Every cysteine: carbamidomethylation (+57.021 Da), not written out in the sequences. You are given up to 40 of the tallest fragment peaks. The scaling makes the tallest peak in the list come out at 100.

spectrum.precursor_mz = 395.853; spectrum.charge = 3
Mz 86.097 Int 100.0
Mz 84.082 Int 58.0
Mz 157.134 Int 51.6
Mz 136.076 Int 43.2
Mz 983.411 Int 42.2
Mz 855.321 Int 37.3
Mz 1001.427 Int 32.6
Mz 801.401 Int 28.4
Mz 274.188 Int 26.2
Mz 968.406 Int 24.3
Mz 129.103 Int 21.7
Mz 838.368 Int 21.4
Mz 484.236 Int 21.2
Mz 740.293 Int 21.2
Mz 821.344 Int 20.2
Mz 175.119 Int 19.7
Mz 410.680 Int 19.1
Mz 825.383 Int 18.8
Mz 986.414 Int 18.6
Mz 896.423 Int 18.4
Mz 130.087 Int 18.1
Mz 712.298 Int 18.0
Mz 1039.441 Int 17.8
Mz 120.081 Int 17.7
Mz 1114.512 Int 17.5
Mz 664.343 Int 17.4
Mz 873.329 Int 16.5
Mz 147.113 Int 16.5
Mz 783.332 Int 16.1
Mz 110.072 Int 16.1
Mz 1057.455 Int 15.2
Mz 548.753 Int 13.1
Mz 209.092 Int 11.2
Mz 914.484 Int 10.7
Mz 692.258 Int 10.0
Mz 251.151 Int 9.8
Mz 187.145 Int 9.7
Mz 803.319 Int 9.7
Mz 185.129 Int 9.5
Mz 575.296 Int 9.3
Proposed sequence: ALYPEQLADK, carrying a calcium ion in place of two protons (+37.947 Da) at an undetermined site
Certainty: 0.90
Alternative assignments: none in contention
Source protein: Uncharacterized protein (SMACR_06411, A0A8S8ZEP7) | Protein positions: 69-78
Peak identities:
y1: 147.113
y7: 838.368
y8: 1001.427
y9: 1114.512
b2: 185.129
b6: 740.293
b9: 1039.441
y1-H2O: 129.103
y1-NH3: 130.087
y7-NH3: 821.344
y7-H2O²⁺: 410.680
y8-H2O: 983.411
y9-H2O²⁺: 548.753
a2: 157.134
a6: 712.298
internal PE(ca)QLAD: 692.258
imm. K-NH3: 84.082
imm. L/I: 86.097
imm. Y: 136.076

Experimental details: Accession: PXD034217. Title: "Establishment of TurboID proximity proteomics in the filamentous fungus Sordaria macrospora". The sample originates from Sordaria macrospora. Sample details: material: mycelium; medium: Sordaria Westergaard's medium with 50 nM biotin and 40 mg/L arginine; time: 4 days growth; treatment: biotin boost 10 µM, 30 min; extract: biotin affinity purification (Strep-Tactin). Digestion protease: trypsin. The mass spectrometer was Q Exactive HF. Multiply charged fragments may be listed at their singly charged m/z, since the data were charge-deconvoluted.